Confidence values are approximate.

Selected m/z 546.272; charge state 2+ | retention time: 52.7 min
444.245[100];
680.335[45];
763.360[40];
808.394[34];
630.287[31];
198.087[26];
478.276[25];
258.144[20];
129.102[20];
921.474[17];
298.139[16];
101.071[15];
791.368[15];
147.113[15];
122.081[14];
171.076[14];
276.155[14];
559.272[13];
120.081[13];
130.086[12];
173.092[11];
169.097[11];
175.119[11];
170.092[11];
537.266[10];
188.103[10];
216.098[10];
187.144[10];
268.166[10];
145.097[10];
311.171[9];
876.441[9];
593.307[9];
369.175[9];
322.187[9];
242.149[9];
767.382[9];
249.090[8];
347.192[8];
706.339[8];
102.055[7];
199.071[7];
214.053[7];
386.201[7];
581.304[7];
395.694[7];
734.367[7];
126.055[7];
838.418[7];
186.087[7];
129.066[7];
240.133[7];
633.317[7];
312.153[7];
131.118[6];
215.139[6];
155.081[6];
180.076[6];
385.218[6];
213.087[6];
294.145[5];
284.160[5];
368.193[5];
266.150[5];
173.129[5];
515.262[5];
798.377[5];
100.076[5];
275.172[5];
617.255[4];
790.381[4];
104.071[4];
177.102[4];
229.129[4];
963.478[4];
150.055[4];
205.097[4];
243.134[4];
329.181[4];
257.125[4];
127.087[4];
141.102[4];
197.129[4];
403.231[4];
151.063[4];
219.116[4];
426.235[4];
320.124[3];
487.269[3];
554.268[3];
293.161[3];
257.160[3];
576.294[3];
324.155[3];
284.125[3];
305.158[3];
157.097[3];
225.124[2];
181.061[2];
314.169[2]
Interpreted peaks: 101.071 a1, 102.055 Imm-E, 120.081 Imm-F, 129.102 y1-H2O, 130.086 y1-NH3, 141.102 internal PA-CO, 147.113 y1, 169.097 internal PA, 177.102 internal GF-CO, 188.103 a2, 198.087 b2-H2O, 199.071 b2-NH3, 205.097 internal GF, 213.087 internal DP, 216.098 b2, 258.144 y2-H2O, 276.155 y2, 284.125 internal DPA, 298.139 internal PAE, 311.171 b3-H2O, 312.153 b3-NH3, 320.124 internal GFD, 329.181 b3, 347.192 y3, 368.193 b4-H2O, 369.175 b4-NH3, 386.201 b4, 426.235 y4-H2O, 444.245 y4, 515.262 b5-H2O, 537.266 precursor-H2O(2+), 559.272 y5, 630.287 b6-H2O, 706.339 y6, 763.360 y7, 798.377 b8-H2O, 876.441 y8, 963.478 y9
Candidate peptides:
1. QSIGFDPAEK 0.99
Modified residues: none
Calculated monoisotopic mass: 1090.5295 Da
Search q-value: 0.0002
Protein: Antifreeze protein (D9Q98_007846, A0A9D4THN4)
Position in protein: 118-127
Measured neutral mass: 1090.529 Da

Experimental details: Source organism: Chlorella vulgaris. Experimental condition: material: whole cells; treatment: spark discharge; extract: pellet; time: directly processed. Digestion protease: trypsin. Acquisition details: instrument Q Exactive, fragmentation HCD.